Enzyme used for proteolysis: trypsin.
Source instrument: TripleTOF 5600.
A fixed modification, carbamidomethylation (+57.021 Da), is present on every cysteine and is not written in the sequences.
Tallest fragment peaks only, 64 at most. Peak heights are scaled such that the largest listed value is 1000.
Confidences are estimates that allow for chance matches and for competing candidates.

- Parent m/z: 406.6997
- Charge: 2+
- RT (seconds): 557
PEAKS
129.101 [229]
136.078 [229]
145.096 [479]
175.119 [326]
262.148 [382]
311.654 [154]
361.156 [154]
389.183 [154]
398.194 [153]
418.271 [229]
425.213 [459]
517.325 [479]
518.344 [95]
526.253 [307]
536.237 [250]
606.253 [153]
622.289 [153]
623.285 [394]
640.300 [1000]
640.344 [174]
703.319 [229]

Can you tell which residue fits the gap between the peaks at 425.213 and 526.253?
Subtraction gives 101.040, which matches the residue mass of threonine (T) (101.048).

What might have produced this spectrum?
{"TANTYSR": "99%"}

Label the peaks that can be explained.
y5	640.300
a2	145.096
y3	425.213
y5-NH3	623.285
y2	262.148
y1	175.119
y4	526.253
immonium Y	136.078
y5-H2O^2	311.654
y5-H2O	622.289

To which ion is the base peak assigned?
m/z 640.300 is identified as y5, representing the last 5 residues (NTYSR), charge 1+.